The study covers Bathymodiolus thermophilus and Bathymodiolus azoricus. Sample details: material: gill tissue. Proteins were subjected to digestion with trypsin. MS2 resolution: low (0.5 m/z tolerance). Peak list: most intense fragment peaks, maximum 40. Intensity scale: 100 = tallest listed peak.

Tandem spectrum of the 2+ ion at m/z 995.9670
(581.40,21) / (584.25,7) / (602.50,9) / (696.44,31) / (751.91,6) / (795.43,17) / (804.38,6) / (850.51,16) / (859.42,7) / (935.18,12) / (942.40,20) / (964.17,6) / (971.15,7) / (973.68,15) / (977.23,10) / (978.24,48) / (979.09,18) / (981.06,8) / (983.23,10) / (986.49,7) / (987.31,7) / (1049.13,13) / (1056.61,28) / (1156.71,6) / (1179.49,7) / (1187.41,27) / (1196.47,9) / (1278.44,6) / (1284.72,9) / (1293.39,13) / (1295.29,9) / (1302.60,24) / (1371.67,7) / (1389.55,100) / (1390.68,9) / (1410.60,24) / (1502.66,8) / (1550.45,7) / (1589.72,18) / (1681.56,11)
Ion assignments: y5 at 581.40; y6 +D at 696.44; y7 +V at 795.43; y8 +F at 942.40; y9 +N at 1056.61; y10 +M at 1187.41; y11 +D at 1302.60; y12 +S at 1389.55; y13 +L at 1502.66; y13 2+ at 751.91; y14 +S at 1589.72; y15 2+ +Q at 859.42; b5 at 602.50; b7 +SD at 804.38; b8 +M at 935.18; b10 +NF at 1196.47; b11 +V at 1295.29; b12 +D at 1410.60; b15 +GTI at 1681.56; y12-H2O at 1371.67; y15-H2O 2+ at 850.51; b5-H2O at 584.25; b10-NH3 at 1179.49; b11-NH3 at 1278.44; b14-H2O at 1550.45; y12 isotope at 1390.68
Putative peptide: WSQSLSDMNFVDGTIYK - 0.99
Mods: none
Elemental formula: C89H131N21O29S
Intensity explained: 71%
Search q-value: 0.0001
Order not shown by the fragments: W1-S2, G13-I15, Y16-K17